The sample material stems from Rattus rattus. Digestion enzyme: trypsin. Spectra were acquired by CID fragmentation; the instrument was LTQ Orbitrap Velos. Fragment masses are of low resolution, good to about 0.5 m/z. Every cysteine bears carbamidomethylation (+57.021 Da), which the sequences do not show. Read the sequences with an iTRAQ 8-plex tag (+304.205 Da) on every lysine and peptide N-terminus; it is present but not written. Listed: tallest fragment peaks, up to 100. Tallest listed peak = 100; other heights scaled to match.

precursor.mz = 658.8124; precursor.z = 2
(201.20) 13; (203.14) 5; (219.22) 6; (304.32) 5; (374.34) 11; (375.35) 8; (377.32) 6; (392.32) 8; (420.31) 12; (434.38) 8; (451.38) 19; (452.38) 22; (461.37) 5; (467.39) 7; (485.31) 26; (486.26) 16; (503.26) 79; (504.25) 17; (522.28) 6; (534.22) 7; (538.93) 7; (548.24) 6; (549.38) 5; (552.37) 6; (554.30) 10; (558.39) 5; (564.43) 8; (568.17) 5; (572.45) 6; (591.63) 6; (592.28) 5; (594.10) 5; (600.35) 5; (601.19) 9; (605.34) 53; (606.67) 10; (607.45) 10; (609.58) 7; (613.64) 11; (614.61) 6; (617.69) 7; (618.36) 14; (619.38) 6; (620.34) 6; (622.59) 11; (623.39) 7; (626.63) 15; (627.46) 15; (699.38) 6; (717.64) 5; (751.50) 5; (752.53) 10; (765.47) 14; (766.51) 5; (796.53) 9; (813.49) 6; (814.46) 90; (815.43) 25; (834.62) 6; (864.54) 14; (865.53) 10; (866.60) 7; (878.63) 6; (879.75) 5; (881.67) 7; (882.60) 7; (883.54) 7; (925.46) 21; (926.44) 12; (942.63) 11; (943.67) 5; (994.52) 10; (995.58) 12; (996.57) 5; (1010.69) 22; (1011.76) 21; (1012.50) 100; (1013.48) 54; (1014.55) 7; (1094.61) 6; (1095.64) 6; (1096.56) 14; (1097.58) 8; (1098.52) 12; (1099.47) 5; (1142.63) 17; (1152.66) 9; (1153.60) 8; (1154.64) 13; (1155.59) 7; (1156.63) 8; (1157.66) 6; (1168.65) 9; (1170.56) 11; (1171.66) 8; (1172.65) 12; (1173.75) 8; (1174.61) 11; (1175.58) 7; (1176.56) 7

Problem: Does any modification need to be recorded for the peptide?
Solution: No.

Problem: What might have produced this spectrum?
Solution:
1) SCFDQAER (0.99)

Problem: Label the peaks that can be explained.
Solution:
y2: 304.32
y4: 503.26
y5: 618.36
y6: 765.47
y7: 925.46
b1: 392.32
b2: 552.37
b3: 699.38
b4: 814.46
b5: 942.63
b7: 1142.63
y4-H2O: 485.31
y5-H2O: 600.35
b4-H2O: 796.53
b6-H2O: 995.58
y4 13C: 504.25
y5 13C: 619.38
y6 13C: 766.51
b4 13C: 815.43
y7 13C: 926.44
b5 13C: 943.67

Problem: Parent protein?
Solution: Isoform 2 of Elongation factor 1-delta (Eef1d, Q68FR9-2, Rattus norvegicus), residues 170 to 177 (shared; other genes: 2).

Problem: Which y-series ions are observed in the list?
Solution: y2, y4, y5, y6 and y7.